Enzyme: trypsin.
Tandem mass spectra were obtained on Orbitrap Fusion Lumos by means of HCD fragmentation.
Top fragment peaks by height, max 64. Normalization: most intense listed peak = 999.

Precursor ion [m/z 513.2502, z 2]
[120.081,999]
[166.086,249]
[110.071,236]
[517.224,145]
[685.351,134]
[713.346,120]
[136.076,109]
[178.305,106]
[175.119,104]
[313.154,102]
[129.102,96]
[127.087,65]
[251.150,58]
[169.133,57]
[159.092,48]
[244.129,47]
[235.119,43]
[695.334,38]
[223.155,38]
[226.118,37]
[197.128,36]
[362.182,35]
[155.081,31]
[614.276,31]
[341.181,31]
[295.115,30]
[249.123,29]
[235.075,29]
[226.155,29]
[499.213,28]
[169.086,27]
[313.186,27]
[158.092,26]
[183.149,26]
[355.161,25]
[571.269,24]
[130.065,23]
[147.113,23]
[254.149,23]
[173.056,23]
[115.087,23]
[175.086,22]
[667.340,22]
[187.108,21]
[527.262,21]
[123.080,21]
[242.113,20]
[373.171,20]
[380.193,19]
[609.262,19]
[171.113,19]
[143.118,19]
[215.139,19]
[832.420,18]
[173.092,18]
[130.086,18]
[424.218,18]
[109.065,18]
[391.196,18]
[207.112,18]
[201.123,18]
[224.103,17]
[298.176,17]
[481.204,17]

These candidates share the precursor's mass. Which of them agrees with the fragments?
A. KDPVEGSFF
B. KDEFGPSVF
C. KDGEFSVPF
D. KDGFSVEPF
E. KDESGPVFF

Answer E: KDESGPVFF. In terms of matched b and y ions, the counts are 5 for A, 3 for B, 2 for C, 2 for D and 7 for E.

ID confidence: 99%
Fragment matches:
120.081 imm. F
127.087 int(GP-CO)
155.081 int(GP)
166.086 y1
169.133 int(PV-CO)
197.128 int(PV)
224.103 int(SGP-H2O)
226.118 b2-H2O
242.113 int(SGP)
244.129 b2
254.149 int(GPV)
313.154 y2
341.181 int(SGPV)
355.161 b3-H2O
373.171 b3
499.213 b5-H2O
517.224 b5
614.276 b6
685.351 a7
695.334 b7-H2O
713.346 b7